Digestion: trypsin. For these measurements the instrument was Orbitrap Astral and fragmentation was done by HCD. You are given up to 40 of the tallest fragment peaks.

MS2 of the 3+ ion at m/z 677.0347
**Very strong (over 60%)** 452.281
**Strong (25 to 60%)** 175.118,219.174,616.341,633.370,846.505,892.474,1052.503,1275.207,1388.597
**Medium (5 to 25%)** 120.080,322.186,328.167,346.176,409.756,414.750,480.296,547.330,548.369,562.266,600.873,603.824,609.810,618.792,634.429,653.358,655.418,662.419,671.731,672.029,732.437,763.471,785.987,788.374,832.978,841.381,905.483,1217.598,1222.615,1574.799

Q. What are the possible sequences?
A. [TMTpro]-FPITTLC[Carbamidomethyl]C[Carbamidomethyl]VPTIFR [very strong, 99%]

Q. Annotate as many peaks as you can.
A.
120.080 immonium F
175.118 y1
322.186 y2
452.281 b1
616.341 y5-NH3
633.370 y5
634.429 a3
662.419 b3
732.437 y6
763.471 b4
846.505 b5-H2O
892.474 y7
1052.503 y8

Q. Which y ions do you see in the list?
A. y1, y2, y5, y6, y7 and y8.